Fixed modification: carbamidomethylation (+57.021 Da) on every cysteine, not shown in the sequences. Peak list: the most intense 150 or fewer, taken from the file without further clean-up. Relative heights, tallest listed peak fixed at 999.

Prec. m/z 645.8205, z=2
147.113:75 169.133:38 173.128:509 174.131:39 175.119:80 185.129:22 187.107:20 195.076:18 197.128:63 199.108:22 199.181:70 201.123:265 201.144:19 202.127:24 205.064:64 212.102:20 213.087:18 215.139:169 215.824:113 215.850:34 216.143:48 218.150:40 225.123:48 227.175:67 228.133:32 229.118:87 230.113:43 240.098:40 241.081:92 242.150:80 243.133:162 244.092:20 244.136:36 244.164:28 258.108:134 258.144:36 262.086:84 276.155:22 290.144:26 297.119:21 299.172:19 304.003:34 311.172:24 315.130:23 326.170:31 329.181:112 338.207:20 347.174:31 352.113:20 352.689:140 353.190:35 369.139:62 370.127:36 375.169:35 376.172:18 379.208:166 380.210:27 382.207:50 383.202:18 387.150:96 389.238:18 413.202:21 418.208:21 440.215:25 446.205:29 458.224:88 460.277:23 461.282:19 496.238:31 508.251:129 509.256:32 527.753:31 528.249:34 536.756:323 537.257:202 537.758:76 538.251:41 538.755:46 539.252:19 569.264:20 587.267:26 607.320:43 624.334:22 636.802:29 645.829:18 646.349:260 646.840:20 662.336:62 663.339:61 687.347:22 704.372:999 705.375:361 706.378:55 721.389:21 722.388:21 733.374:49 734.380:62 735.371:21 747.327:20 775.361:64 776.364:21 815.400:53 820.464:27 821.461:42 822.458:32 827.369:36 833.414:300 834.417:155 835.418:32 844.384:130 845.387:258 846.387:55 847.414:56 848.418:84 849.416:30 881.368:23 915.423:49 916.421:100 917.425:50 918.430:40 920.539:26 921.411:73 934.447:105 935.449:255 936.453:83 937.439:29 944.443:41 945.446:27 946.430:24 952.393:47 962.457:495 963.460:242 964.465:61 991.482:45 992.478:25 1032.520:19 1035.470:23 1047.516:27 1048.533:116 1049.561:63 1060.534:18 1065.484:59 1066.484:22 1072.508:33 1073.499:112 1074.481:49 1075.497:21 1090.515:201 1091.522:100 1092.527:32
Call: SLQEEPVEGFR, 0.99
Modified residues: none
Formula: C56H87N15O20
Monoisotopic mass: 1289.6252 Da
Explained intensity: 55%
Cleavages seen: 8 of 10
From protein: E2 ubiquitin-conjugating enzyme (UBE2R2, A0A3Q1MLB6)
Species: Bos taurus
Explained peaks: 704.37 y6+, 173.13 a2+, 962.46 y8+, 705.38 y6+ 13C, 536.76 y9-H2O++, 833.41 y7+, 201.12 b2+, 963.46 y8+ 13C, 537.26 y9-H2O++ 13C, 1090.52 y9+, 379.21 y3+, 834.42 y7+ 13C, 352.69 y6++, 258.11 internal QE, 508.25 y4+, 329.18 b3+, 1091.52 y9+ 13C, 387.15 internal QEE, 458.22 b4+, 229.12 internal VE, 242.15 internal LQ, 175.12 y1+, 537.76 y9-H2O++ 13C2, 197.13 internal PV, 369.14 internal QEE-H2O, 964.47 y8+ 13C2, 706.38 y6+ 13C2, 815.40 y7-H2O+, 230.11 internal QE-CO, 607.32 y5+, 944.44 y8-H2O+, 240.10 internal QE-H2O, 174.13 a2+ 13C, 169.13 internal PV-CO, 353.19 y6++ 13C, 1072.51 y9-H2O+, 509.26 y4+ 13C, 1092.53 y9+ 13C2, 835.42 y7+ 13C2, 326.17 internal EPV, 945.45 y8-H2O+ 13C, 380.21 y3+ 13C, 587.27 b5+, 440.22 b4-H2O+, 311.17 b3-H2O+, 202.13 b2+ 13C, 687.35 y6-NH3+
Probable second peptide in the scan: ELISNASDALEK [z=2] - 147.11 y1+, 243.13 b2+, 276.16 y2+, 389.24 y3+, 460.28 y4+, 662.34 y6+, 733.37 y7+, 847.41 y8+, 934.45 y9+

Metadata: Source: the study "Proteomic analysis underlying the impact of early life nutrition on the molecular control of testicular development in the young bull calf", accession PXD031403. The origin of the sample is Bos taurus. Experimental condition: material: testes parenchyma. The protease here was trypsin. Mass spectrometer Q Exactive, fragmentation HCD.